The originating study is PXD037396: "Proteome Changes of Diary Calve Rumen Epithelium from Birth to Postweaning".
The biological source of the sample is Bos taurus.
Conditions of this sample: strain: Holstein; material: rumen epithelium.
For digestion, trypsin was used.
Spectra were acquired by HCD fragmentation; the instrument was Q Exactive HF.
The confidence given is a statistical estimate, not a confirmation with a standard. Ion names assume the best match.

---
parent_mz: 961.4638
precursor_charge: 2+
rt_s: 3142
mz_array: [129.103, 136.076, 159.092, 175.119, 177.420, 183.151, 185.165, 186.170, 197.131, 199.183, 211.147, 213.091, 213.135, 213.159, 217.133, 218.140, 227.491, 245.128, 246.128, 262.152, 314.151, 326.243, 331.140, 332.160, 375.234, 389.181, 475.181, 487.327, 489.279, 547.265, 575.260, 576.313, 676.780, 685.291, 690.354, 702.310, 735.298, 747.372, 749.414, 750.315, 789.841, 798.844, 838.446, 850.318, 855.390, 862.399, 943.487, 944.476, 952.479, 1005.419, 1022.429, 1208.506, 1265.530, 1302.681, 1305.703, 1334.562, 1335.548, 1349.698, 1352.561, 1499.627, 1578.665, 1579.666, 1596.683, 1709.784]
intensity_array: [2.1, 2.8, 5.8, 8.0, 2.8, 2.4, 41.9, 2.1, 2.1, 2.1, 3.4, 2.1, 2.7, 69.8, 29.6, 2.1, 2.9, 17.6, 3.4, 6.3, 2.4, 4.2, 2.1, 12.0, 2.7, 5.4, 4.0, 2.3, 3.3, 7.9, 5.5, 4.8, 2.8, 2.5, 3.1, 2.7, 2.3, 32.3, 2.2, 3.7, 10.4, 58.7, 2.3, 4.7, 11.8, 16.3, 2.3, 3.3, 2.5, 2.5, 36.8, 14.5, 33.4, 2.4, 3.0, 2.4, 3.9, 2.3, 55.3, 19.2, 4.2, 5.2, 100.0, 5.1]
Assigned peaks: 159.092 Imm-W; 175.119 y1; 185.165 a2; 186.170 a2+i; 213.159 b2; 217.133 int. PF-28; 245.128 int. PF; 262.152 y2; 314.151 int. PFS-18; 326.243 b3; 331.140 int. SGW; 332.160 int. PFS; 375.234 y3; 389.181 int. PFSG; 489.279 y4; 575.260 int. PFSGW; 576.313 y5; 676.780 y12(2+); 690.354 y6; 747.372 y7; 750.315 y13(2+); 789.841 y14-18(2+); 798.844 y14(2+); 855.390 y15(2+); 862.399 y8; 1022.429 y9; 1208.506 y10; 1265.530 y11; 1334.562 y12-18; 1335.548 y12-17; 1352.561 y12; 1499.627 y13; 1578.665 y14-18; 1579.666 y14-17; 1596.683 y14; 1709.784 y15
Peptide: VIIPFSGWC[Carbamidomethyl]DGNSNLSR [secure]
Monoisotopic mass: 1920.9152 Da | Precursor error: -1.1 ppm | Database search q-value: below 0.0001 | From protein: Plakophilin-1 (PKP1, Q28161) | Organism: Bos taurus | Precursor neutral mass: 1920.913 Da | Order not fixed by the main ion series: V1-I2